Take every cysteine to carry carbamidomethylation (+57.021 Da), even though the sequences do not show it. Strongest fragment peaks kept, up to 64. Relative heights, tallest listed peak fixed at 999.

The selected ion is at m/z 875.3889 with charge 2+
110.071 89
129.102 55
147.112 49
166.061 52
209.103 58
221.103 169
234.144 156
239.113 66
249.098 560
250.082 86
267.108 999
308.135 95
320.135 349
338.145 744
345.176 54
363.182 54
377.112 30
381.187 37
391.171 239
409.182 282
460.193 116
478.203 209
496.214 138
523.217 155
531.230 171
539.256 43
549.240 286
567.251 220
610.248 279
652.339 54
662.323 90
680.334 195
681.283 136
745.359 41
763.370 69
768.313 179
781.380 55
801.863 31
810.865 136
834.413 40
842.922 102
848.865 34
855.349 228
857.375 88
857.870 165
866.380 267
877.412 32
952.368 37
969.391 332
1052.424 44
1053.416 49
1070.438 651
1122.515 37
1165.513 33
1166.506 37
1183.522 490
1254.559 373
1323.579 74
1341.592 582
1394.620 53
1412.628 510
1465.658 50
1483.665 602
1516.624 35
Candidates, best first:
#1 EHAASALTNSSASCESK (99%)
Chemical formula: C68H112N22O30S
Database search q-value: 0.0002
Taxon: Homo sapiens
What each peak is: y1 (147.112), y2 (234.144), y3 (363.182), y4 (523.217), y5 (610.248), y6 (681.283), y7 (768.313), y8 (855.349), y9 (969.391), y10 (1070.438), y11 (1183.522), y12 (1254.559), y13 (1341.592), y14 (1412.628), y15 (1483.665), y16++ (810.865), b2 (267.108), b3 (338.145), b4 (409.182), b5 (496.214), b6 (567.251), b7 (680.334), b8 (781.380), b15 (1516.624), y1-H2O (129.102), y3-H2O (345.176), y9-NH3 (952.368), y10-H2O (1052.424), y10-NH3 (1053.416), y11-H2O (1165.513), y11-NH3 (1166.506), y13-H2O (1323.579), y14-H2O (1394.620), y15-H2O (1465.658), y16-H2O++ (801.863), b2-H2O (249.098), b3-H2O (320.135), b4-H2O (391.171), b5-H2O (478.203), b6-H2O (549.240), b7-H2O (662.323), b8-H2O (763.370), b9-H2O (877.412), b12-H2O (1122.515), a2 (239.113), a4 (381.187), a6 (539.256), a7 (652.339), prec-H2O++ (866.380), internal HA (209.103), internal SCE (377.112), Imm-H (110.071)

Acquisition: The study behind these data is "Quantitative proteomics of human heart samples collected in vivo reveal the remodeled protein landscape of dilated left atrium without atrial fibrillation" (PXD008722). The origin of the sample is Homo sapiens. Experimental condition: material: right atrium biopsy; clinical group: mitral valve regurgitation; fraction: 3. The peptides result from digestion with trypsin. Setup: Q Exactive, HCD.